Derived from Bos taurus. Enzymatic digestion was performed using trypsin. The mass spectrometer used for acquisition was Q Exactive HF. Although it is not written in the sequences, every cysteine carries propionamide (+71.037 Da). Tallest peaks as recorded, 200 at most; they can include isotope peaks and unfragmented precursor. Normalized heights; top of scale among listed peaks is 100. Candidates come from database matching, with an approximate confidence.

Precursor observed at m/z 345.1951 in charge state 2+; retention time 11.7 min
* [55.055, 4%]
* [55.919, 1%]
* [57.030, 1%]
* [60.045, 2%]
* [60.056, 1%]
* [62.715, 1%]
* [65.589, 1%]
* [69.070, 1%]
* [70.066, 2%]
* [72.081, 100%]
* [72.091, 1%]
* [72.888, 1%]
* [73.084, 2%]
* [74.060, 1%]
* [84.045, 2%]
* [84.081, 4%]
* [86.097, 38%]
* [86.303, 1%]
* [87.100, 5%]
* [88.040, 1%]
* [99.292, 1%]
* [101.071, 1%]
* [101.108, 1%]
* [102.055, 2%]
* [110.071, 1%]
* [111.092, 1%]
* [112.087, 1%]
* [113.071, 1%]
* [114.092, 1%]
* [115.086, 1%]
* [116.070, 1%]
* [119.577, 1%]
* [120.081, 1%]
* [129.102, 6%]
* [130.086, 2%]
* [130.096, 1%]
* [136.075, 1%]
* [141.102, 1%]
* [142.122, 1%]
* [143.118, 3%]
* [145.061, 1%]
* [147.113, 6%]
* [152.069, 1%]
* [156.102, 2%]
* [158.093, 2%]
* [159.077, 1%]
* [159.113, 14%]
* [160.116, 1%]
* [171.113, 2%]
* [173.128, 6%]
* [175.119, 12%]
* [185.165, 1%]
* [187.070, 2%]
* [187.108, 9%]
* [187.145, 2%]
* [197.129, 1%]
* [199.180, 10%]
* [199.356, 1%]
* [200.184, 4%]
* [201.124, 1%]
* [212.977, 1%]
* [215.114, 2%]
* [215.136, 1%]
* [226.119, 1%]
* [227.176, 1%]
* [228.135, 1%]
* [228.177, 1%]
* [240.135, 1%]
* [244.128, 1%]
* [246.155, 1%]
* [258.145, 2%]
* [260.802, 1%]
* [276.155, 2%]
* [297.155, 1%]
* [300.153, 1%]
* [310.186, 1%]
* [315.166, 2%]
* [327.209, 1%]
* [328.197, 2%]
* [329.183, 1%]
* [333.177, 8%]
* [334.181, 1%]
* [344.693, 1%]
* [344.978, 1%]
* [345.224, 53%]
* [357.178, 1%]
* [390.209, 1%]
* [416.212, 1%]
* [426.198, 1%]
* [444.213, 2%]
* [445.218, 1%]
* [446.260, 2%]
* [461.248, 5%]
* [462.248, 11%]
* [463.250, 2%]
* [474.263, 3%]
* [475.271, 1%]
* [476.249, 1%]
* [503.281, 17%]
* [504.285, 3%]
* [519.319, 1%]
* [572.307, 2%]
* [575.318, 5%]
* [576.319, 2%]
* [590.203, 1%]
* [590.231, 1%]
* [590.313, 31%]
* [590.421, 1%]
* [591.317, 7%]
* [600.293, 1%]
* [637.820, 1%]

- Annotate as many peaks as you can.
  147.113 y1
276.155 y2
333.177 y3
446.260 y4
503.281 y5
590.313 y6
187.108 b2
244.128 b3
129.102 y1-H2O
130.086 y1-NH3
258.145 y2-H2O
315.166 y3-H2O
572.307 y6-H2O
226.119 b3-H2O
159.113 a2
143.118 int. GL-CO
145.061 int. SG
159.077 int. GE-CO
171.113 int. GL
187.070 int. GE
228.135 int. GLG
300.153 int. LGE
357.178 int. GLGE
60.045 imm(S)
72.081 imm(V)
84.045 imm(E-H2O)
84.081 imm(K-NH3)
86.097 imm(L/I)
101.108 imm(K)
102.055 imm(E)
73.084 imm(V)+i
87.100 imm(L/I)+i
160.116 a2+i
334.181 y3+i
504.285 y5+i
591.317 y6+i

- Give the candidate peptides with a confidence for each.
  #1 VSGLGEK: 99%

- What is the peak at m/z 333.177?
  m/z 333.177 is due to y3, that is, the last 3 residues (GEK), charge 1+.

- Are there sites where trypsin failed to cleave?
  No, none.

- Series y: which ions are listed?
  y1, y2, y3, y4, y5 and y6.